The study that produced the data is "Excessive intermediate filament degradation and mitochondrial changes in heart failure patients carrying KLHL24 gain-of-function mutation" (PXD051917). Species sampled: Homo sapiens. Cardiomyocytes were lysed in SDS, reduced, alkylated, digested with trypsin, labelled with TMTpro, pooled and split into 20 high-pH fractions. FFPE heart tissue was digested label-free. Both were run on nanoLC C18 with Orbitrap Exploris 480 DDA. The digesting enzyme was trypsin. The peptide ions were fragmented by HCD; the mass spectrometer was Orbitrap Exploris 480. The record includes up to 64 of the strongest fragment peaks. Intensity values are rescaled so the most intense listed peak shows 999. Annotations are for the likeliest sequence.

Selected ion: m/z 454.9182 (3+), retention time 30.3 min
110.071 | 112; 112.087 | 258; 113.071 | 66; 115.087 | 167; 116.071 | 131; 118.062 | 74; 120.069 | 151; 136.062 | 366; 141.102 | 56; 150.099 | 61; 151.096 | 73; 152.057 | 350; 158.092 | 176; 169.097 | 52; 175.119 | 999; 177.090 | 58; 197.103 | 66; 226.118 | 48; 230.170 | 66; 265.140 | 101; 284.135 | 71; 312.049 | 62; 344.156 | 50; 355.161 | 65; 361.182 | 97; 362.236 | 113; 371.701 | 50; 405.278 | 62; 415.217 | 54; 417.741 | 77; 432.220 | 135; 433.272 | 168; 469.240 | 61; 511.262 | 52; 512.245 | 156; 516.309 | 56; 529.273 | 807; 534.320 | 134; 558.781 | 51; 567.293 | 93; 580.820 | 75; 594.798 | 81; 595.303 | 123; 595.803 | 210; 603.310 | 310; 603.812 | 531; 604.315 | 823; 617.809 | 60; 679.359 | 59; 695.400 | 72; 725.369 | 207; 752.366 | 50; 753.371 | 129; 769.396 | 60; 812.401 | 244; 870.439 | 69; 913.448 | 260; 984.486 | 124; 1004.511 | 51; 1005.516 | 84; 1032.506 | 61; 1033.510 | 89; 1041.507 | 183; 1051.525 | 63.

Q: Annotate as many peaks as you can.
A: y1 (175.119) | y3 (361.182) | y4 (432.220) | y5 (529.273) | y5(2+) (265.140) | y7(2+) (371.701) | y8(2+) (415.217) | b1 (362.236) | b2 (433.272) | b3 (534.320) | b6(2+) (417.741) | y1-NH3 (158.092) | y3-NH3 (344.156) | y5-H2O (511.262) | y5-NH3 (512.245) | y7-NH3 (725.369) | y8-NH3 (812.401) | y9-NH3 (913.448) | y10-NH3 (984.486) | b3-H2O (516.309) | a2 (405.278) | int. PA-CO (141.102) | int. PA (169.097) | int. PAG (226.118) | int. PAGE (355.161) | imm(R-NH3) (112.087)

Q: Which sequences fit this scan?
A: (tmtpro)-GATSGRPAGER
Posterior probability: 0.99
Also possible: n/a

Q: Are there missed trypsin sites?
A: Missed cleavages: none.